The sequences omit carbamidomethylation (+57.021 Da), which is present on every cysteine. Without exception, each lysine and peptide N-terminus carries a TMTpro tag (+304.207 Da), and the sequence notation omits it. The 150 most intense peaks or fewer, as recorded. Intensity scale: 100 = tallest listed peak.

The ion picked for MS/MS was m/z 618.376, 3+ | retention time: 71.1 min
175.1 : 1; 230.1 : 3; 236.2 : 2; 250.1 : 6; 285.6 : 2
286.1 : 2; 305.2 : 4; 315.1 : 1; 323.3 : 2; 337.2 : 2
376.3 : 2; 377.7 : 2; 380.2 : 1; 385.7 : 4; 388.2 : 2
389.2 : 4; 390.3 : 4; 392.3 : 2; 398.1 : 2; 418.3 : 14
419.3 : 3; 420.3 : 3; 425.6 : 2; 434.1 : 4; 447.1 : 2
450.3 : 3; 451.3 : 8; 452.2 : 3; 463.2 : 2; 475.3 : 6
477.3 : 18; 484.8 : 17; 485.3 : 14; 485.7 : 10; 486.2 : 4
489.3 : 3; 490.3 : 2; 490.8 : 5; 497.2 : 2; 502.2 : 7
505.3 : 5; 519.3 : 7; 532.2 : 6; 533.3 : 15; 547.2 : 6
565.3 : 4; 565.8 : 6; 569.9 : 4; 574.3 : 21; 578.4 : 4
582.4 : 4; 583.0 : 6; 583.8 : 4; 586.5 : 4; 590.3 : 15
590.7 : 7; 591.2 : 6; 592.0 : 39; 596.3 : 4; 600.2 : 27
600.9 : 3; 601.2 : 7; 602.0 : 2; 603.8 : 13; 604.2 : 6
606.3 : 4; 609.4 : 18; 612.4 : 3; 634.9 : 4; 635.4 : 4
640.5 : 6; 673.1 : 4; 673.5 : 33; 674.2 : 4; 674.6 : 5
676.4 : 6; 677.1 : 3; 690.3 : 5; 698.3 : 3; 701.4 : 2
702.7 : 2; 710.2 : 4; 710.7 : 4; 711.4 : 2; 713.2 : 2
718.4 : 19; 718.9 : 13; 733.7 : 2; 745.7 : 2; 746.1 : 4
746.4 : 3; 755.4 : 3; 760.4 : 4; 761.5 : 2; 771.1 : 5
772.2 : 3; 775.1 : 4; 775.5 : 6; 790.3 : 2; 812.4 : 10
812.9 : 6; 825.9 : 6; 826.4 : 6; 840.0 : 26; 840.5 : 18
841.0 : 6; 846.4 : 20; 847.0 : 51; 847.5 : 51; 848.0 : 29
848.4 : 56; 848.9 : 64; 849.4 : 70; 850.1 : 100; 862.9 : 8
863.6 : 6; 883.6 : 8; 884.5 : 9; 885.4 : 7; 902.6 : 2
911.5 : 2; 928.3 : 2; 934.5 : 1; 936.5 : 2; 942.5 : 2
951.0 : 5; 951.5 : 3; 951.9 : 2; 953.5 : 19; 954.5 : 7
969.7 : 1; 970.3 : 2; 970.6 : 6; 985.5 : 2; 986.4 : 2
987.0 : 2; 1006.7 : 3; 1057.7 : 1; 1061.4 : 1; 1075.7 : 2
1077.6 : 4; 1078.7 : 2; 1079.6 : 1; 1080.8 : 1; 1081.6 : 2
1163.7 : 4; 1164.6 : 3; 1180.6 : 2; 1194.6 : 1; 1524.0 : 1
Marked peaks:
| m/z | ion |
|---|---|
| 502.2 | y4+ |
| 970.6 | y8+ |
| 1180.6 | y10+ +PI |
| 718.4 | y13++ +GVV |
| 418.3 | b1+ +L |
| 475.3 | b2+ +G |
| 574.3 | b3+ +V |
| 673.5 | b4+ +V |
| 883.6 | b6+ +PI |
| 840.0 | b13++ |
| 485.3 | y4-NH3+ |
| 953.5 | y8-NH3+ |
| 533.3 | y9-H2O++ |
| 390.3 | a1+ |
| 419.3 | b1+ isotope |
| 954.5 | y8-NH3+ isotope |
Sequence: LGVVPIPTNRPMVR
Match confidence: near certain, 99%
Mods: only the fixed ones
Chemical formula: C77[13C]7H146N22[15N]2O20S
Explained intensity: 16%
Bonds covered: 7 of 13
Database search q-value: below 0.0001
Protein: Protein translocase subunit SecA (secA, A0A291Q9L4)
Species: Streptomyces formicae
Order not fixed by the main ion series: P5-I6, P7-R10, P11-V13

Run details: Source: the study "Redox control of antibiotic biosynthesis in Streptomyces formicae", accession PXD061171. Organism(s): Streptomyces formicae. Experimental condition: material: whole-cell biomass; medium: SFM agar; time: 5 days growth. Digest: trypsin. Acquisition: CID on Orbitrap Eclipse. Expect fragment mass errors of up to 0.5 m/z.